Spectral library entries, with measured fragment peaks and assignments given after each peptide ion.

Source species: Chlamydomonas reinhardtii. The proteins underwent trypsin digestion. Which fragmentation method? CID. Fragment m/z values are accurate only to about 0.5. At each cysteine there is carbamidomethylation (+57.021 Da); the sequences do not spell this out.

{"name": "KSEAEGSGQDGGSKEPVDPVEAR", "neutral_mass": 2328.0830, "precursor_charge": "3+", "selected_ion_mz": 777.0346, "mz": [545.23, 571.28, 572.27, 671.03, 671.95, 680.70, 686.26, 694.39, 706.44, 710.44, 715.48, 716.42, 719.21, 724.42, 725.35, 728.62, 729.44, 741.08, 741.78, 742.66, 744.99, 746.09, 747.15, 756.59, 758.12, 759.00, 759.90, 761.27, 763.90, 766.03, 768.13, 768.93, 821.26, 822.14, 864.62, 871.47, 874.71, 875.60, 880.14, 880.98, 882.46, 883.48, 884.41, 893.21, 919.64, 949.68, 956.35, 958.18, 978.28, 989.42, 990.49, 992.66, 993.49, 1011.51, 1012.54, 1042.78, 1057.81, 1092.39, 1101.25, 1102.13, 1173.58, 1190.53, 1191.56, 1192.63], "intensity": [7.9, 100.0, 30.4, 42.6, 11.7, 13.1, 12.7, 14.5, 11.1, 11.4, 27.9, 9.4, 9.0, 53.3, 15.8, 12.3, 10.2, 9.1, 12.4, 8.3, 10.5, 9.3, 7.5, 11.1, 13.2, 46.3, 72.6, 7.9, 17.4, 8.6, 12.9, 10.5, 7.9, 8.4, 13.2, 17.1, 8.8, 11.5, 97.7, 29.9, 76.5, 42.0, 12.5, 26.8, 8.3, 13.1, 8.5, 8.0, 22.0, 27.1, 14.8, 10.8, 16.4, 19.3, 11.7, 17.6, 14.4, 7.7, 59.1, 22.5, 10.5, 9.7, 8.7, 8.7], "annotation": ["b5", "y5", "y5 M+1", "y13++", "", "", "y6", "", "", "", "", "", "", "b15++", "", "", "", "", "", "", "", "", "", "", "", "", "", "", "", "", "", "", "y16++", "", "y17++", "", "", "", "b18++", "", "y8", "y8 M+1", "", "y18++", "", "", "", "", "b20++", "b10", "b10 M+1", "", "", "y9", "y9 M+1", "b21++", "y21++", "", "y22++", "", "", "b13", "b13 M+1", ""]}
Assignment confidence: almost certain, 99%

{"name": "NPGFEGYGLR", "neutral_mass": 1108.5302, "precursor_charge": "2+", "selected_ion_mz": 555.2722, "mz": [297.30, 345.31, 371.37, 399.25, 416.26, 427.27, 441.30, 442.19, 452.75, 457.52, 470.42, 489.82, 498.51, 506.09, 508.38, 509.44, 510.53, 512.12, 517.34, 519.47, 520.27, 526.51, 527.34, 528.31, 533.85, 537.37, 538.42, 541.48, 543.15, 543.90, 545.42, 546.20, 546.83, 565.33, 566.30, 592.57, 609.67, 610.41, 625.29, 645.48, 646.38, 656.73, 657.43, 658.30, 659.19, 676.36, 677.33, 678.34, 694.37, 695.36, 706.57, 710.01, 767.47, 795.62, 796.52, 805.33, 806.42, 813.32, 814.32, 841.40, 842.35, 898.43, 899.39, 981.43], "intensity": [4.6, 8.4, 3.9, 4.7, 4.9, 4.1, 6.8, 4.0, 4.1, 5.1, 3.7, 5.9, 100.0, 3.8, 8.2, 6.7, 4.7, 3.7, 6.7, 5.0, 3.7, 3.7, 5.2, 8.0, 3.7, 29.2, 38.1, 13.2, 7.8, 4.4, 17.4, 38.0, 59.5, 23.6, 4.9, 9.9, 3.9, 4.2, 3.7, 8.3, 6.7, 11.2, 13.1, 12.5, 4.2, 4.5, 4.3, 4.0, 27.1, 8.3, 5.9, 6.8, 13.4, 4.9, 6.0, 6.1, 4.2, 8.1, 3.7, 13.9, 6.4, 15.8, 7.1, 5.1], "annotation": ["", "y3", "", "b4-NH3", "b4", "", "", "", "", "", "", "", "y9++", "", "y4", "", "", "", "", "", "", "", "", "b5-NH3", "", "", "", "", "", "", "", "parent-H2O++", "", "y5", "y5 M+1", "", "", "", "", "", "", "", "", "", "", "y6-H2O", "", "", "y6", "y6 M+1", "", "", "", "", "", "b8-NH3", "", "", "", "y7", "y7 M+1", "y8", "y8 M+1", ""]}
Assignment confidence: almost certain, 99%